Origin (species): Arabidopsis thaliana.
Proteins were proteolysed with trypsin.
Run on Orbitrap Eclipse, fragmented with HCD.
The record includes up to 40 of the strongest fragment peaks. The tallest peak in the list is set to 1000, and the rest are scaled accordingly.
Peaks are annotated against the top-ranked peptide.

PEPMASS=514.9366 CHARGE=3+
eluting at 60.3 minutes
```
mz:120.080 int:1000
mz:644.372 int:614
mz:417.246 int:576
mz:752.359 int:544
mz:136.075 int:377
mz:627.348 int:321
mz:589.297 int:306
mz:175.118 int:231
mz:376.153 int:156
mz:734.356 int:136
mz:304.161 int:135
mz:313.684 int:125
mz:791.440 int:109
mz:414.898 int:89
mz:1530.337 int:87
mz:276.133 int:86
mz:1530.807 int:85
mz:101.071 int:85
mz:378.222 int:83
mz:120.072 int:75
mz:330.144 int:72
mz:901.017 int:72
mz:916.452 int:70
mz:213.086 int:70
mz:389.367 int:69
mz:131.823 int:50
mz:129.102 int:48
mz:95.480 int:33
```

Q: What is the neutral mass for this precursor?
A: A neutral mass of 1541.788 Da follows from (m/z − 1.00728) × 3.

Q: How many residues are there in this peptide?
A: 12 residues in total.

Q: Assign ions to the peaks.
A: y1 +R = 175.118 | y2 +E = 304.161 | y3 +L = 417.246 | y5 +QV = 644.372 | y6 +F = 791.440 | b5 = 589.297 | b6 +Y = 752.359 | y5-NH3 = 627.348 | y5-H2O 2+ = 313.684 | b6-H2O = 734.356 | internal PD = 213.086 | internal FQ = 276.133 | immonium Q = 101.071 | immonium F = 120.080 | immonium Y = 136.075

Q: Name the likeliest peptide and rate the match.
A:
  KTFPDYFQVLER 0.99